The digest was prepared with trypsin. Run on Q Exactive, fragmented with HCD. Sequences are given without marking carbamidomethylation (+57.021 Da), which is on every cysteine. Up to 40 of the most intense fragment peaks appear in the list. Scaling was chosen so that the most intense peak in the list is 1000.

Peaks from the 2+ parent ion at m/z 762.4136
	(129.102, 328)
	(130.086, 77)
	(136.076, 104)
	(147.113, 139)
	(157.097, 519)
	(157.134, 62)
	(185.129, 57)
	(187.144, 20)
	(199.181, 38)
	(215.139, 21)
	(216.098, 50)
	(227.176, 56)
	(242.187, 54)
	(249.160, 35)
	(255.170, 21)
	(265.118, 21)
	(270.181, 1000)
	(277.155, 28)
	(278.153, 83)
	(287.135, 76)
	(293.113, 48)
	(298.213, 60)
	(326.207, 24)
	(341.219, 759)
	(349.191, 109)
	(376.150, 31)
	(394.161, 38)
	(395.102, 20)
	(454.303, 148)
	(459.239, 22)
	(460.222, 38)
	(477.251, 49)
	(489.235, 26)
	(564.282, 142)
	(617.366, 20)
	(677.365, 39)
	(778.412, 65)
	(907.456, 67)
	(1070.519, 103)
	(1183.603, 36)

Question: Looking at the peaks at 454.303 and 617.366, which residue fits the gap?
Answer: The distance between the peaks is 163.063, which fits the residue mass of tyrosine (Y), 163.063.

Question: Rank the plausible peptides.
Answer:
1. [Carbamyl]-LLALYETISQAMK	0.90

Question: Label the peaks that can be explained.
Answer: 147.11 y(1) | 278.15 y(2) | 349.19 y(3) | 477.25 y(4) | 564.28 y(5) | 677.37 y(6) | 778.41 y(7) | 907.46 y(8) | 1070.52 y(9) | 1183.60 y(10) | 157.10 b(1) | 270.18 b(2) | 341.22 b(3) | 454.30 b(4) | 617.37 b(5) | 130.09 y(1)-NH3 | 459.24 y(4)-H2O | 460.22 y(4)-NH3 | 129.10 a(1) | 242.19 a(2) | 157.13 internal LA-CO | 185.13 internal LA | 187.14 internal TI-CO | 215.14 internal TI | 216.10 internal SQ | 249.16 internal LY-CO | 265.12 internal YE-CO | 277.16 internal LY | 287.14 internal SQA | 293.11 internal YE | 298.21 internal LAL | 376.15 internal YET-H2O | 394.16 internal YET | 136.08 Y immonium

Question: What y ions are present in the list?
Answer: y1, y2, y3, y4, y5, y6, y7, y8, y9 and y10.